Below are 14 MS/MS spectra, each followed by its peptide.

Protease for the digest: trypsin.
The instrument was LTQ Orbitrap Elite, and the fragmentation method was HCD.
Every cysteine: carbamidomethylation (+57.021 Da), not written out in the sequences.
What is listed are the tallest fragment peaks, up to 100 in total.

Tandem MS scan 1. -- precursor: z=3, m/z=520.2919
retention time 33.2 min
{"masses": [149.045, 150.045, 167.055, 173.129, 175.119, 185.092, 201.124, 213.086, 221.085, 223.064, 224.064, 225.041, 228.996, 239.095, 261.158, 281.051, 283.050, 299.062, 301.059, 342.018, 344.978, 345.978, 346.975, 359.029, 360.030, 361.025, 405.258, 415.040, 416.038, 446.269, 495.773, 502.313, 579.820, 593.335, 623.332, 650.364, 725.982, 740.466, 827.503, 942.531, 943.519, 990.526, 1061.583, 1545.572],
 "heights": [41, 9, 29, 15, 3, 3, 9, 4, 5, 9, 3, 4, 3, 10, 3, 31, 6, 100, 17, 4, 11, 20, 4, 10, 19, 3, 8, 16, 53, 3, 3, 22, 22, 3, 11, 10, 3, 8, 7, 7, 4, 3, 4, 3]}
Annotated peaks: 175.119 = y1 +R, 990.526 = y8, 495.773 = y8^2, 1061.583 = y9 +A, 579.820 = y10^2 +P, 623.332 = y11^2 +S, 201.124 = b2 +SL, 173.129 = a2
Peptide call: SLISPAGEQYKLPR, probability 90%

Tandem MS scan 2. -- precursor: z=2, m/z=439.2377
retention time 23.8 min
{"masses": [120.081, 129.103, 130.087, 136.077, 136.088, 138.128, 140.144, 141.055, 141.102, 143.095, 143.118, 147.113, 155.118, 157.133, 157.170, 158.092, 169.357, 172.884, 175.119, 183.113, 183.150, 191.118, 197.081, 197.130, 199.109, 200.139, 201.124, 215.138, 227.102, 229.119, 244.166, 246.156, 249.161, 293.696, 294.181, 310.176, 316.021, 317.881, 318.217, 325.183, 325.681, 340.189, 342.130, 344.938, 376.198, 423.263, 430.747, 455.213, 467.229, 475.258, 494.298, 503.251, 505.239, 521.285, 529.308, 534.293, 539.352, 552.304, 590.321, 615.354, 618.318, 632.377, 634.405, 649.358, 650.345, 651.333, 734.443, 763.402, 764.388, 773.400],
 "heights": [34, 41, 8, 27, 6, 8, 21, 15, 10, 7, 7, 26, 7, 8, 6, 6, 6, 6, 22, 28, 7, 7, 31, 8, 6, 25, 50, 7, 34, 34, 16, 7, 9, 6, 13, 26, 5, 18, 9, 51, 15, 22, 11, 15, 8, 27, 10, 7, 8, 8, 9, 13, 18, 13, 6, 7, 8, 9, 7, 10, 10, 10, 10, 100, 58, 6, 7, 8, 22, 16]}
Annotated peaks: 147.113 = y1 +K, 310.176 = y2 +Y, 423.263 = y3 +I, 552.304 = y4 +E, 649.358 = y5 +P, 325.183 = y5^2, 764.388 = y6 +D, 229.119 = b2 +ID, 455.213 = b4 +PE, 129.103 = y1-18, 130.087 = y1-17, 534.293 = y4-18, 201.124 = a2, 340.189 = internal PEI, 342.130 = internal DPE, 503.251 = internal PEIY, 136.077 = imm Y
Peptide call: IDPEIYK, probability 99%

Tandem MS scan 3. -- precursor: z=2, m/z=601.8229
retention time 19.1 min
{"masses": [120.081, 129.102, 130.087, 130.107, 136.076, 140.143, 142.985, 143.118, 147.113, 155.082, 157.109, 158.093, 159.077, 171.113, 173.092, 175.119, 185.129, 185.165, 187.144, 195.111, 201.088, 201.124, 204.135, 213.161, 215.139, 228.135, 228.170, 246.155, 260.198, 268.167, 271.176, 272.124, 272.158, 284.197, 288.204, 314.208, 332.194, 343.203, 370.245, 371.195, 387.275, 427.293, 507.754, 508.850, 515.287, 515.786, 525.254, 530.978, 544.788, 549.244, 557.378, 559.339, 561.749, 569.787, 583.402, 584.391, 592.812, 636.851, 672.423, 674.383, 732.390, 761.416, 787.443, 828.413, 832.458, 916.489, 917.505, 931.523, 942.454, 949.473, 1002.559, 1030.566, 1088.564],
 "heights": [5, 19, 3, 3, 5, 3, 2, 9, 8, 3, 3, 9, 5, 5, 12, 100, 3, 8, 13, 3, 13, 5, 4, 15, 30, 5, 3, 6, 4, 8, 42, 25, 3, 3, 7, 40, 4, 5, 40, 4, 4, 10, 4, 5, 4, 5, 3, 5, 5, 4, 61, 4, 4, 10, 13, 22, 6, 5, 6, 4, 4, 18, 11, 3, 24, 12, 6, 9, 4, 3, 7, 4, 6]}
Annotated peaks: 147.113 = y1 +K, 204.135 = y2 +G, 332.194 = y4 +AG, 674.383 = y8, 761.416 = y9 +S, 832.458 = y10 +A, 931.523 = y11 +V, 1002.559 = y12 +A, 201.088 = b2 +AE, 272.124 = b3 +A, 371.195 = b4 +V, 129.102 = y1-18, 130.087 = y1-17, 173.092 = a2, 592.812 = precursor-18^2, 130.107 = y1-18 M+1
Peptide call: AEAVASAVTAAGGK, probability 99%

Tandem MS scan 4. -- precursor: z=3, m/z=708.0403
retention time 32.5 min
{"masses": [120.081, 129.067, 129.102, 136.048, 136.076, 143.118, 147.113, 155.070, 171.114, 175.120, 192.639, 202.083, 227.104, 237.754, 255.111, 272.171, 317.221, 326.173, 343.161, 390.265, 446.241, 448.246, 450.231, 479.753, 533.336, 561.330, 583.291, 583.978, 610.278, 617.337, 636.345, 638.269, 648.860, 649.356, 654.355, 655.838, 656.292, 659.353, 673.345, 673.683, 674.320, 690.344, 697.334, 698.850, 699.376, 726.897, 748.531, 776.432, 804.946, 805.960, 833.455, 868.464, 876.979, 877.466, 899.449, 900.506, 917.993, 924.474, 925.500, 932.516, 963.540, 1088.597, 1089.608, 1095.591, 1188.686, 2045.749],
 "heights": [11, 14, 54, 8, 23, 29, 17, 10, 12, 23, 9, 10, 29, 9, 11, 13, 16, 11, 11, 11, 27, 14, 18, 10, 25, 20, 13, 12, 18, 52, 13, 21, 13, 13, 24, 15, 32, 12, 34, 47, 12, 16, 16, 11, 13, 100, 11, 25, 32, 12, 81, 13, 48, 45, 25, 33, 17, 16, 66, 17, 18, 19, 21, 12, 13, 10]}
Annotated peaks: 175.120 = y1 +R, 272.171 = y2 +P, 648.860 = y13^2, 726.897 = y15^2 +GV, 776.432 = y16^2 +V, 804.946 = y17^2 +G, 833.455 = y18^2 +G, 876.979 = y19^2 +S, 925.500 = y20^2 +P, 636.345 = y21^3 +G, 129.067 = b2 +GA, 868.464 = y19-17^2, 255.111 = b4-18, 202.083 = internal SGG, 649.356 = y13^2 M+1
Peptide call: GASGPSGGVGVGVGVVEAEAGRPR, probability 90%

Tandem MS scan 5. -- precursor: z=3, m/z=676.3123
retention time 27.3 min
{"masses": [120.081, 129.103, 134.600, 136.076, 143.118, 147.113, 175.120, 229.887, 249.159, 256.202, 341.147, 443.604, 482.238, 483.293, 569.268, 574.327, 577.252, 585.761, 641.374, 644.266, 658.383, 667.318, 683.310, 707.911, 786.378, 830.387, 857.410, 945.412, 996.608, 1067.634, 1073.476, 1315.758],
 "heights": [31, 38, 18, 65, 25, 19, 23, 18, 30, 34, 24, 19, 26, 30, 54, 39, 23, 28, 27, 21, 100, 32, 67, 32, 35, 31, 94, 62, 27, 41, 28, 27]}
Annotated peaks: 175.120 = y1 +R, 482.238 = y4 +YGS, 569.268 = y5 +S, 683.310 = y6 +N, 830.387 = y7 +F, 945.412 = y8 +D, 1073.476 = y9 +Q, 585.761 = y10^2 +P, 786.378 = b7, 857.410 = b8 +A, 577.252 = y10-17^2, 249.159 = a2, 341.147 = internal PQD, 120.081 = imm F, 136.076 = imm Y
Peptide call: YLSEHGVAPQDFNSYGSR, probability 99%

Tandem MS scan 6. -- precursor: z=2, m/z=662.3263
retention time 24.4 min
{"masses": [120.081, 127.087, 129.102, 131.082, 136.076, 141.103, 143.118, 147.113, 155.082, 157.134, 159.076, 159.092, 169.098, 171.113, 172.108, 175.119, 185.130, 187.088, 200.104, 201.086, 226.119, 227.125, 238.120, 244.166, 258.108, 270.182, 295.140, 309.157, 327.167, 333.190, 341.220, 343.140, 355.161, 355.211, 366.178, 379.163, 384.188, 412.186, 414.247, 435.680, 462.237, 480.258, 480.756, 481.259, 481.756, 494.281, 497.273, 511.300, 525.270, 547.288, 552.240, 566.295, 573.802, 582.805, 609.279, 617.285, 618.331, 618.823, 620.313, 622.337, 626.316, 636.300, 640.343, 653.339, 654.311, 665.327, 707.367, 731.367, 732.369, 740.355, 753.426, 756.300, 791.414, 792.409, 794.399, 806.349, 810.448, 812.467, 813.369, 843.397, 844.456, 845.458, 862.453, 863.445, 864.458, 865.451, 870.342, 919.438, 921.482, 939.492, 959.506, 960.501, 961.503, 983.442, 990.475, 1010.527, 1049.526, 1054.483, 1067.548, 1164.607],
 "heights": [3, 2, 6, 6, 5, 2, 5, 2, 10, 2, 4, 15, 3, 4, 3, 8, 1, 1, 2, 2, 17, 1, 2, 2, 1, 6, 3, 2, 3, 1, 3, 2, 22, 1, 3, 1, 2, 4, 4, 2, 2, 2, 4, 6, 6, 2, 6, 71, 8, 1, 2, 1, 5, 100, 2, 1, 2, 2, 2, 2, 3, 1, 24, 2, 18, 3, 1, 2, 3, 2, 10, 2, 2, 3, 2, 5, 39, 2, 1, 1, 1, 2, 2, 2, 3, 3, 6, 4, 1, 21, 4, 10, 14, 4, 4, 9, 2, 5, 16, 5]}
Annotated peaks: 175.119 = y1 +R, 333.190 = y3 +GT, 462.237 = y4 +E, 756.300 = y6 +M[Oxidation]M[Oxidation], 870.342 = y7 +N, 435.680 = y7^2, 983.442 = y8 +L, 1054.483 = y9 +A, 171.113 = b2 +GL, 270.182 = b3 +V, 341.220 = b4 +A, 806.349 = y7-64, 919.438 = y8-64, 990.475 = y9-64, 143.118 = a2
Peptide call: GLVALNM[Oxidation]M[Oxidation]EGTR, probability 90%

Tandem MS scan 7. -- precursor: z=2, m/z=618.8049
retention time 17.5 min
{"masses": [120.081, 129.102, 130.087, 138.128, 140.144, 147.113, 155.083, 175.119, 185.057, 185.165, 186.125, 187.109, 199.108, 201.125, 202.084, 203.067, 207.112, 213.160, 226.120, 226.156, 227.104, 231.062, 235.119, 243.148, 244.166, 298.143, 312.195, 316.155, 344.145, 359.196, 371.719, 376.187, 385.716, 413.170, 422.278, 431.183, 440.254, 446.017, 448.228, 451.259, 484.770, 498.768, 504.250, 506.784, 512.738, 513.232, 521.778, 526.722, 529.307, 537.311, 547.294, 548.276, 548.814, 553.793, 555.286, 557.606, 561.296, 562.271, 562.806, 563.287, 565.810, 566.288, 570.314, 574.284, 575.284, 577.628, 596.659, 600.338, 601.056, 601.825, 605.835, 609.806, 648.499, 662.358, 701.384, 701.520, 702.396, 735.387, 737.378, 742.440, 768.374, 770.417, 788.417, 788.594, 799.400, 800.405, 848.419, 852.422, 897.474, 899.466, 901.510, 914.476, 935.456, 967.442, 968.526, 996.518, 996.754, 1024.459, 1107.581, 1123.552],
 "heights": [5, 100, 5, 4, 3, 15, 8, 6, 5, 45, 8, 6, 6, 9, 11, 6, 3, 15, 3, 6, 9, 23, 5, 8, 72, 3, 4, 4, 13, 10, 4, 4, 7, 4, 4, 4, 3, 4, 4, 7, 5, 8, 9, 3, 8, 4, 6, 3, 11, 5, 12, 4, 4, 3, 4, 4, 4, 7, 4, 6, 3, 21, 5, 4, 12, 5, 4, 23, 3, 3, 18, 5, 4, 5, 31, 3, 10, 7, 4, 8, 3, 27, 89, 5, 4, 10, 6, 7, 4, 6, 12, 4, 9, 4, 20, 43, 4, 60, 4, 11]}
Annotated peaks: 147.113 = y1 +K, 422.278 = y3 +FK, 537.311 = y4 +D, 737.378 = y6 +EA, 852.422 = y7 +D, 967.442 = y8 +D, 1024.459 = y9 +G, 512.738 = y9^2, 1123.552 = y10 +V, 562.271 = y10^2, 213.160 = b2 +IV, 129.102 = y1-18, 130.087 = y1-17, 185.165 = a2, 609.806 = precursor-18^2, 120.081 = imm F
Peptide call: IVGDDEADFKK, probability 90%

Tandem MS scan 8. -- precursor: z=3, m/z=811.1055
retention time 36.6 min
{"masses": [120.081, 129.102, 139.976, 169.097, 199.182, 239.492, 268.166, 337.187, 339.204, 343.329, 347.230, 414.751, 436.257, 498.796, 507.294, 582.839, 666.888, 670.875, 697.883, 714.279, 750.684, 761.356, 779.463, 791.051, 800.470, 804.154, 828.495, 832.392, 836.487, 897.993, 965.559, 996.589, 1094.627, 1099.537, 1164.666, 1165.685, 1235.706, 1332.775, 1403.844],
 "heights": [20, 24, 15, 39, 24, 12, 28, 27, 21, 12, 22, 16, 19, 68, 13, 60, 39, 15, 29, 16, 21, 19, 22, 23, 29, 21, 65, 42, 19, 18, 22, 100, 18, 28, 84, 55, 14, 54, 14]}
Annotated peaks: 828.495 = y7, 414.751 = y7^2, 996.589 = y9 +PA, 498.796 = y9^2, 1164.666 = y11 +PA, 582.839 = y11^2, 1235.706 = y12 +A, 1332.775 = y13 +P, 666.888 = y13^2, 800.470 = y16^2 +PVA, 761.356 = b7, 832.392 = b8 +A, 1099.537 = b11 +PVA, 169.097 = internal AP, 268.166 = internal VAP, 337.187 = internal APAP, 339.204 = internal APVA, 436.257 = internal PVAPA, 120.081 = imm F
Peptide call: FGQDDVVAPVAPAPAPAPVVETKR, probability 90%

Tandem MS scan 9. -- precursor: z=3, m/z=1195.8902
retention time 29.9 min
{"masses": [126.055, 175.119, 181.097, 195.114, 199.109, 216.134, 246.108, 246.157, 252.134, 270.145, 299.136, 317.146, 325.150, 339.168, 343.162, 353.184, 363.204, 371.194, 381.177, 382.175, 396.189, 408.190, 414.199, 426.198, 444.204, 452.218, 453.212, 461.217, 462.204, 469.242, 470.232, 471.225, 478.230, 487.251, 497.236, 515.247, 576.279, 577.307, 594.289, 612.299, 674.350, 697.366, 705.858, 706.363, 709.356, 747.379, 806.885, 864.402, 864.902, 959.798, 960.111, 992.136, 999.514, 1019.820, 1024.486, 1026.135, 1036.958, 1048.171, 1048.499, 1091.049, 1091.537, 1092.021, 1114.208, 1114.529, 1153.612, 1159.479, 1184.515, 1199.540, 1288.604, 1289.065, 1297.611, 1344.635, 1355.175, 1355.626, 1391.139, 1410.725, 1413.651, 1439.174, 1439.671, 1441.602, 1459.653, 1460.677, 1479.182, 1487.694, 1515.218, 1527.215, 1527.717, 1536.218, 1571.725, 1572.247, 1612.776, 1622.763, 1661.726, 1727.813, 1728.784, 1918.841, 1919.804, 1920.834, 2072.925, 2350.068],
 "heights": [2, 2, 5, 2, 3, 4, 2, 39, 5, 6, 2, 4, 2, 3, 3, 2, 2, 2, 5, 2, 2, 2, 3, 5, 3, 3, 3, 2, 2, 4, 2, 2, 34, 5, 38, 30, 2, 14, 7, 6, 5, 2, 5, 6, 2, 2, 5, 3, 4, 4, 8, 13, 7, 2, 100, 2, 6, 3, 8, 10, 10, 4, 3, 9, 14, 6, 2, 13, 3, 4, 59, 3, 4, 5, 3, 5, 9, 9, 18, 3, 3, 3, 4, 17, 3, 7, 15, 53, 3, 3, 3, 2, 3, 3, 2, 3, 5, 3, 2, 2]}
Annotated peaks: 175.119 = y1 +R, 246.157 = y2 +A, 181.097 = y3^2 +D, 697.366 = y7, 1153.612 = y12, 577.307 = y12^2, 1410.725 = y15 +AAD, 705.858 = y15^2, 1612.776 = y17 +SD, 806.885 = y17^2, 1727.813 = y18 +D, 864.402 = y18^2, 2072.925 = y21 +TED, 1036.958 = y21^2, 1199.540 = y24^2 +PLD, 1297.611 = y26^2 +PV, 1439.174 = y29^2 +PAD, 1487.694 = y30^2 +P, 1536.218 = y31^2 +P, 1571.725 = y32^2 +A, 246.108 = b3 +TGS, 343.162 = b4 +P, 444.204 = b5 +T, 515.247 = b6 +A, 612.299 = b7 +P, 709.356 = b8 +P, 1288.604 = y26-18^2, 1479.182 = y30-17^2, 1527.215 = y31-18^2, 1527.717 = y31-17^2, 325.150 = b4-18, 426.198 = b5-18, 497.236 = b6-18, 594.289 = b7-18, 1661.726 = b35-18^2, 487.251 = a6, 195.114 = internal PP, 199.109 = internal PT, 252.134 = internal PTA-18, 270.145 = internal PTA, 363.204 = internal APPP, 381.177 = internal PPAD, 452.218 = internal PAAPD, 478.230 = internal PPPAD, 706.363 = y15^2 M+1, 864.902 = y18^2 M+1, 1439.671 = y29^2 M+1
Peptide call: TGSPTAPPPADPVPLDTEDDSDAADGTAARPAAPDAR, probability 90%

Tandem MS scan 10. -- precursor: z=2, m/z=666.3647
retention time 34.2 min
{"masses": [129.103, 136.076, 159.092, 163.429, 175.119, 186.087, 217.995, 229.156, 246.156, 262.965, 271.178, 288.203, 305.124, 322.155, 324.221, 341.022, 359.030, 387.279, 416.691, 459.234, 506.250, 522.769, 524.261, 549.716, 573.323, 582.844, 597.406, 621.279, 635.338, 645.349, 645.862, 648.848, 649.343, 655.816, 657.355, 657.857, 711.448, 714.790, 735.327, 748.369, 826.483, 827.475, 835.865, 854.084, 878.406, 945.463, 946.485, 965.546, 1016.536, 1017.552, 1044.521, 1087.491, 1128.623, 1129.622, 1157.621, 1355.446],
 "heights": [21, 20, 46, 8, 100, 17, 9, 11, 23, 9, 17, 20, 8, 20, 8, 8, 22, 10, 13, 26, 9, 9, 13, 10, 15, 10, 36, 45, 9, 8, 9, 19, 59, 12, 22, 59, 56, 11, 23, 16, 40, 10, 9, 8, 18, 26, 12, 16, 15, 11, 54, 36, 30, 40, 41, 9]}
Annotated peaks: 175.119 = y1 +R, 288.203 = y2 +I, 387.279 = y3 +V, 597.406 = y5 +PL, 711.448 = y6 +N, 826.483 = y7 +D, 573.323 = y9^2 +YR, 506.250 = b3 +WYR, 621.279 = b4 +D, 735.327 = b5 +N, 416.691 = b6^2 +P, 945.463 = b7 +L, 1044.521 = b8 +V, 522.769 = b8^2, 1157.621 = b9 +I, 271.178 = y2-17, 965.546 = y8-17, 1128.623 = y9-17, 322.155 = a2, 1016.536 = a8, 1129.622 = a9, 657.355 = precursor-18^2, 657.857 = precursor-17^2, 136.076 = imm Y, 159.092 = imm W
Peptide call: WYRDNPLVIR, probability 99%

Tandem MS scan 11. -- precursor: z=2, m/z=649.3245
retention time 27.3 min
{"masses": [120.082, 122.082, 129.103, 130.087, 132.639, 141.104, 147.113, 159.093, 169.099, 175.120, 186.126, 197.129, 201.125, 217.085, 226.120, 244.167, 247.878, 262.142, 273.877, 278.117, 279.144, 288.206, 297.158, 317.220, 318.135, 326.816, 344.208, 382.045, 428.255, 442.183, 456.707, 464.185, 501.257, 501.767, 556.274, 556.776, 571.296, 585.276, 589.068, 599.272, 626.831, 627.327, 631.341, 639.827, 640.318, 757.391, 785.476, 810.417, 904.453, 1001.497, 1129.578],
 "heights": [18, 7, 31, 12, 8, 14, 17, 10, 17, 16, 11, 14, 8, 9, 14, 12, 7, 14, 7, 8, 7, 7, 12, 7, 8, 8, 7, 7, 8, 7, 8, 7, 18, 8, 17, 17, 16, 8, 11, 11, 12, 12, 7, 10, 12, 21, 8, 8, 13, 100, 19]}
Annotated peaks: 175.120 = y1 +R, 571.296 = y5, 757.391 = y6 +W, 904.453 = y7 +F, 1001.497 = y8 +P, 501.257 = y8^2, 1129.578 = y9 +Q, 169.099 = b2 +AP, 297.158 = b3 +Q, 556.274 = y9-18^2, 556.776 = y9-17^2, 279.144 = b3-18, 141.104 = a2, 640.318 = precursor-18^2, 226.120 = internal PQ, 120.082 = imm F, 159.093 = imm W
Peptide call: APQPFWSTHAR, probability 98%

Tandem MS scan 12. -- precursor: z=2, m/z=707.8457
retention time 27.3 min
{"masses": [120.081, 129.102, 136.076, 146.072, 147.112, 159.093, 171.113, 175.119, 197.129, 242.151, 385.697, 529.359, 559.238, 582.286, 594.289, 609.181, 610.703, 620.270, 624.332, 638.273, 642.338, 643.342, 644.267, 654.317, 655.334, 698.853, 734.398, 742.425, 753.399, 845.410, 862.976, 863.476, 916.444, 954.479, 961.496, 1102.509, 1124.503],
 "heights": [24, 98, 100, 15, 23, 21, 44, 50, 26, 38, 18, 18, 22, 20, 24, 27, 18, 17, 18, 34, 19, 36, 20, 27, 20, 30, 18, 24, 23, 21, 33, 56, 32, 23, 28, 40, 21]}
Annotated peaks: 147.112 = y1 +K, 654.317 = y6, 916.444 = y8 +YV, 1102.509 = y10 +GE, 171.113 = b2 +LG, 242.151 = b3 +A, 129.102 = y1-18, 136.076 = imm Y
Peptide call: LGAAGEYVDYAASK, probability 90%

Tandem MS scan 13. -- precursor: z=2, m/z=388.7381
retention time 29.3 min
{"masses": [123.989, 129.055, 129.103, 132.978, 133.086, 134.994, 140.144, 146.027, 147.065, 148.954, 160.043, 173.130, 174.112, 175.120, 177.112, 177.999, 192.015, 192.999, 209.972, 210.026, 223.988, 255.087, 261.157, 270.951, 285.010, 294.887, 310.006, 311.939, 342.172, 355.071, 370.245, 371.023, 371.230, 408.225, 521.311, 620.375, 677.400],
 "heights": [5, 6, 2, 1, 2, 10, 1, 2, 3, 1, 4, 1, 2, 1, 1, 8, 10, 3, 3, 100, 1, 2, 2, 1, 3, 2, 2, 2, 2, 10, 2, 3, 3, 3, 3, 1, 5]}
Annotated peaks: 261.157 = y3 +GGK, 408.225 = y4 +F, 521.311 = y5 +I, 620.375 = y6 +V, 677.400 = y7 +G, 129.103 = a2
Peptide call: VGVIFGGK, probability 90%

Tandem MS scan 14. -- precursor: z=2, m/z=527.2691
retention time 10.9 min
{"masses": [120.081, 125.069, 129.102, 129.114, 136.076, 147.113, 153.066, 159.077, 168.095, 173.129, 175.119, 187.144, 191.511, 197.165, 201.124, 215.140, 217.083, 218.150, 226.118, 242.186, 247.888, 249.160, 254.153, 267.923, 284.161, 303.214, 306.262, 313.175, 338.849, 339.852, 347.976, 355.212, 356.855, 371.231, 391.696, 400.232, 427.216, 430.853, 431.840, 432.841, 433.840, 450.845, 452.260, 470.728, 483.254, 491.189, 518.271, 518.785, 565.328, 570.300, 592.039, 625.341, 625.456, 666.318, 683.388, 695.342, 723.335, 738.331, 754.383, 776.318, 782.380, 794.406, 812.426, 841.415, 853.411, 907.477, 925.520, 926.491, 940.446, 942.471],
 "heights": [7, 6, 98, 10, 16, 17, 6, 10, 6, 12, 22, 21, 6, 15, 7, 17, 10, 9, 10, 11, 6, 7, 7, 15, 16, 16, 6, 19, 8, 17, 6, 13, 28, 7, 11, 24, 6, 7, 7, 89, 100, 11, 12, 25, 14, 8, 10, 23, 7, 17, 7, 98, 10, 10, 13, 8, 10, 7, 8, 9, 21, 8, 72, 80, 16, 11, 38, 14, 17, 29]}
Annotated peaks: 175.119 = y1 +R, 303.214 = y2 +K, 695.342 = y6, 782.380 = y7 +S, 391.696 = y7^2, 853.411 = y8 +A, 427.216 = y8^2, 940.446 = y9 +S, 470.728 = y9^2, 201.124 = b2 +IS, 400.232 = y3-18, 254.153 = b3-18, 173.129 = a2, 518.271 = precursor-18^2, 129.114 = imm R, 136.076 = imm Y
Peptide call: ISASGYGDKR, probability 99%